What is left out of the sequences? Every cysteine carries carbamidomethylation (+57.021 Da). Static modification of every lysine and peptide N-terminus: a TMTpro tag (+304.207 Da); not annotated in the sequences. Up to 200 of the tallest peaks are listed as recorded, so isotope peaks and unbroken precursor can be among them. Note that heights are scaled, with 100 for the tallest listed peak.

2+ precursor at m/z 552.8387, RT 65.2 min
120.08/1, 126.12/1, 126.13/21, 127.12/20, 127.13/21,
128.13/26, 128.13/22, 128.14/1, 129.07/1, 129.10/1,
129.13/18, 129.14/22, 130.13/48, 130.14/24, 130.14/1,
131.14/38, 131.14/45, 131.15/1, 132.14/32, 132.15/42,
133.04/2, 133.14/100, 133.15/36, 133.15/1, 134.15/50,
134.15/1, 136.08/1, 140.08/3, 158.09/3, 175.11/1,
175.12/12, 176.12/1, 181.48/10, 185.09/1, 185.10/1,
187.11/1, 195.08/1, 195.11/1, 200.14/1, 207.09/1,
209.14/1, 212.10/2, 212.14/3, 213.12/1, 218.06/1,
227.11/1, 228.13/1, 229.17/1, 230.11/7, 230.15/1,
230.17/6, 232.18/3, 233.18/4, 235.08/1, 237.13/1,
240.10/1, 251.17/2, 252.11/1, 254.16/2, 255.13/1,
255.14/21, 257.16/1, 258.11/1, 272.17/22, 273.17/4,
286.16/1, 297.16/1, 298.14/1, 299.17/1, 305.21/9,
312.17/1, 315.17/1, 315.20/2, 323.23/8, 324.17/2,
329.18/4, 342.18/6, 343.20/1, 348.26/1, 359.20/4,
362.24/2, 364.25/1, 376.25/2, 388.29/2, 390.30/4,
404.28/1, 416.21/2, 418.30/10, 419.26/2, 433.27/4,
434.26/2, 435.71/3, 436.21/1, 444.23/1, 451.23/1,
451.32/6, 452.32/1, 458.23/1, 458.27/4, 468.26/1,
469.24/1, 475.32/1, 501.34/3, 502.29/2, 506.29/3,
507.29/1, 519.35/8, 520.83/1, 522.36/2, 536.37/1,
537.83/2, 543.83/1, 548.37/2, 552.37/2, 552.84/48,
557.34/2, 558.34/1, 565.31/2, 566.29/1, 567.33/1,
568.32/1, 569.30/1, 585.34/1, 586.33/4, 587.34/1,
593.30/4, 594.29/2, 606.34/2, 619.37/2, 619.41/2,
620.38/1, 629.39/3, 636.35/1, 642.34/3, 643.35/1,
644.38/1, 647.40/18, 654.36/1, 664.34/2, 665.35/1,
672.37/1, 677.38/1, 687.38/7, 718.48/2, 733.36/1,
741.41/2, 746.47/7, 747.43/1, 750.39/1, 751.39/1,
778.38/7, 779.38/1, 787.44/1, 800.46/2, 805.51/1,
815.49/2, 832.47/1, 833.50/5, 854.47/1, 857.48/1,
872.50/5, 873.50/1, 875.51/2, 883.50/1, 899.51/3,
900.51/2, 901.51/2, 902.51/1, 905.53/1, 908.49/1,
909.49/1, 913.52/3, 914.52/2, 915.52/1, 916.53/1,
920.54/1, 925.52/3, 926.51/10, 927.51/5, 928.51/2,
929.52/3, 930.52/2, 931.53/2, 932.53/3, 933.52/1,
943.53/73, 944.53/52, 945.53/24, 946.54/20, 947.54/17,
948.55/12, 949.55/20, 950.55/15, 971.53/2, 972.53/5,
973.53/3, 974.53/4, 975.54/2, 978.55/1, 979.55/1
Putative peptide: LTQVSPR
How sure: 99%
Runners-up: none found
Modifications: only the fixed ones
Molecular formula: C42[13C]7H86N12[15N]2O14
Calculated monoisotopic mass: 1103.6623 Da
Precursor error: +0.5 ppm
Share of listed intensity explained: 62%
Cleavages seen: 6 of 6
Precursor neutral mass: 1103.663 Da
Peak annotations:
126.12 → tag reporter
126.13 → tag reporter
127.12 → tag reporter
127.13 → tag reporter
128.13 → tag reporter
128.13 → tag reporter
128.14 → tag reporter
129.13 → tag reporter
129.14 → tag reporter
130.13 → tag reporter
130.14 → tag reporter
130.14 → tag reporter
131.14 → tag reporter
131.14 → tag reporter
131.15 → tag reporter
132.14 → tag reporter
132.15 → tag reporter
133.14 → tag reporter
133.15 → tag reporter
133.15 → tag reporter
134.15 → tag reporter
134.15 → tag reporter
158.09 → y1-NH3+
175.12 → y1+
176.12 → y1+ M+1
254.16 → y2-H2O+
255.14 → y2-NH3+
272.17 → y2+
273.17 → y2+ M+1
297.16 → int. QVS-H2O
305.21 → tag ion
315.17 → int. QVS
329.18 → int. TQV
342.18 → y3-NH3+
359.20 → y3+
390.30 → a1+
416.21 → int. TQVS
418.30 → b1+
458.27 → y4+
501.34 → b2-H2O+
519.35 → b2+
543.83 → parent-H2O++
552.84 → parent++
568.32 → y5-H2O+
569.30 → y5-NH3+
586.33 → y5+
587.34 → y5+ M+1
619.41 → a3+
629.39 → b3-H2O+
647.40 → b3+
687.38 → y6+
718.48 → a4+
746.47 → b4+
805.51 → a5+
815.49 → b5-H2O+
833.50 → b5+

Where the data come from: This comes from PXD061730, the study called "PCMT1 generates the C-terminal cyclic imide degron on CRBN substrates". The study covers Homo sapiens and Mus musculus. The peptides come from proteins digested with trypsin. The measurements used Orbitrap Eclipse as the mass spectrometer and HCD for fragmentation.